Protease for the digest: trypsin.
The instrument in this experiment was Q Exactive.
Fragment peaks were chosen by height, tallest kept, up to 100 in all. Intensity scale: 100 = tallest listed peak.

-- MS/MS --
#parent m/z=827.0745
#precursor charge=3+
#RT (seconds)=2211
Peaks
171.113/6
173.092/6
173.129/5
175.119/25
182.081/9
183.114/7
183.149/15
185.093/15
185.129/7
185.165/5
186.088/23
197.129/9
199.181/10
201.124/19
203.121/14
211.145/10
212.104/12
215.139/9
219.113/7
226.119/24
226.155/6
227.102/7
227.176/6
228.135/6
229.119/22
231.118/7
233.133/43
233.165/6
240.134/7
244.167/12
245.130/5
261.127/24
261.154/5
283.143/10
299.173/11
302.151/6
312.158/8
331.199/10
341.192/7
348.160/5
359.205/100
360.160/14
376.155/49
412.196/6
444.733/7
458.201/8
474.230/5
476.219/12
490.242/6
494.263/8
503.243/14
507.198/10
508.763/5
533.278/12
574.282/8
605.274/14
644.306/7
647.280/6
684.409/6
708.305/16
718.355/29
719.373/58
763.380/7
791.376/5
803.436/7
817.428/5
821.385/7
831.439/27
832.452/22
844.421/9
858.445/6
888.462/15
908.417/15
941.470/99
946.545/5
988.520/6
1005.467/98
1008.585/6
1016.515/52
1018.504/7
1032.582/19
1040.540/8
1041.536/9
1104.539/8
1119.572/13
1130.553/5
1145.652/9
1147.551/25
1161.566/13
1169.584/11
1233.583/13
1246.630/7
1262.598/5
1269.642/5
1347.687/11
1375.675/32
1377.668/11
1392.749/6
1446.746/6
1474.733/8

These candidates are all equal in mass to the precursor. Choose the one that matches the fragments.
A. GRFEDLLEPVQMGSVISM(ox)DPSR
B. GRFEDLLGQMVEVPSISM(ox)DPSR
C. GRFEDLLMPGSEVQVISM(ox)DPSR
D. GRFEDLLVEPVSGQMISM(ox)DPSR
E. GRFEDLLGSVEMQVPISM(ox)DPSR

B

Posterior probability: 99%
Interpreted peaks: y1 (175.119), LGQ internal (299.173), y3-H2O (341.192), ISM(ox) internal (348.160), y3 (359.205), MVE internal (360.160), b8++ (444.733), y4 (474.230), b4 (490.242), y9++ (503.243), b9++ (508.763), b10++ (574.282), b5 (605.274), y6-CH4SO (644.306), y6 (708.305), b6 (718.355), y7 (821.385), b7 (831.439), y8-CH4SO (844.421), b8 (888.462), y8 (908.417), y9-CH4SO (941.470), a9 (988.520), y9 (1005.467), b9 (1016.515), y10-CH4SO (1040.540), y10-CH4SO 13C (1041.536), y10 (1104.539), a10 (1119.572), b10 (1147.551), y11-CH4SO (1169.584), y11 (1233.583), b11 (1246.630), b12 (1375.675), a13 (1446.746), b13 (1474.733)